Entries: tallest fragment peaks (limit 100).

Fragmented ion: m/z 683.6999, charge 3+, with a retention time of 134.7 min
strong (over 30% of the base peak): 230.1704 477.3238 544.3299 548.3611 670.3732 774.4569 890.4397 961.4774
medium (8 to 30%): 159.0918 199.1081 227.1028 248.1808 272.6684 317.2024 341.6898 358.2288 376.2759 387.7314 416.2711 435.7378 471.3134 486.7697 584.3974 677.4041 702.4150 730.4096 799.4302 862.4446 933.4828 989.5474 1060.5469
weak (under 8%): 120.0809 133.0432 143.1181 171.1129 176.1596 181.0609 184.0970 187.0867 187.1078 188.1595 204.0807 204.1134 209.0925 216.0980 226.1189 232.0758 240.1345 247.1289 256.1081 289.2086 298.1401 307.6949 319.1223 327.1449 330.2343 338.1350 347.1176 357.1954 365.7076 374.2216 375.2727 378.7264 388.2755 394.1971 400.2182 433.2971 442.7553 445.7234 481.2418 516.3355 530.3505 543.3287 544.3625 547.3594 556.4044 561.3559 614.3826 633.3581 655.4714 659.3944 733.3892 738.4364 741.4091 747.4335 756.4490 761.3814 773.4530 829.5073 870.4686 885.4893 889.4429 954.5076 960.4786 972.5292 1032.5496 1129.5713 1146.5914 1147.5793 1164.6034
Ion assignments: 133.0432 -> immonium C(cam); 143.1181 -> int(AV-28); 159.0918 -> immonium W; 171.1129 -> int(AV); 187.1078 -> int(VS); 199.1081 -> int(PE-28); 204.0807 -> int(C(cam)A-28); 209.0925 -> int(PE-18); 216.0980 -> int(SQ); 226.1189 -> int(QP); 227.1028 -> int(PE); 230.1704 -> cleaved tag; 232.0758 -> int(C(cam)A); 289.2086 -> a1; 298.1401 -> int(PEA); 317.2024 -> b1; 319.1223 -> int(WC(cam)-28); 347.1176 -> int(WC(cam)); 376.2759 -> y1; 378.7264 -> y5-18^2; 387.7314 -> y5^2; 388.2755 -> a2; 416.2711 -> b2; 442.7553 -> y6-18^2; 477.3238 -> y2; 516.3355 -> a3; 530.3505 -> y3-18; 544.3299 -> b3; 548.3611 -> y3; 659.3944 -> y4-18; 677.4041 -> y4; 702.4150 -> a4; 730.4096 -> b4; 756.4490 -> y5-18; 774.4569 -> y5; 862.4446 -> a5; 885.4893 -> y6-17; 890.4397 -> b5; 933.4828 -> a6; 961.4774 -> b6; 972.5292 -> y7-17; 989.5474 -> y7; 1032.5496 -> a7; 1060.5469 -> b7; 1129.5713 -> b8-18; 1147.5793 -> b8
Match: (tmt)-SVQWC(cam)AVSQPEATK(tmt)
Confidence in the match: secure, 99%
Chemical formula: C84[13C]8H147N21[15N]2O27S
Calculated mass: 2048.0767 Da
Precursor mass error: +0.6 ppm
Share of listed intensity explained: 69%
Cleavages seen: 13 of 13
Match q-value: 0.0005
Protein's organism: Homo sapiens

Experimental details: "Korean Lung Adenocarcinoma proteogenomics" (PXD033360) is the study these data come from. The biological material was derived from Homo sapiens. Proteogenomic study of lung adenocarcinoma in never-smokers lacking EGFR and ALK alterations, integrating genome, transcriptome and TMT-based proteome and phosphoproteome of tumors and adjacent normal tissue. Tumors were classified into proliferation, immune, angiogenesis and metabolism subgroups with distinct outcomes. Each run is one high-pH fraction of a TMT 10-plex set mixing several patients' samples. Recorded for this sample: material: lung tissue; clinical group: never-smoker lung adenocarcinoma without EGFR or ALK alteration; extract: tryptic peptides, high-pH reversed-phase fraction, global proteome; fraction: 23. Proteolysis was carried out with trypsin. The instrument in this experiment was Q Exactive; ions were fragmented by HCD.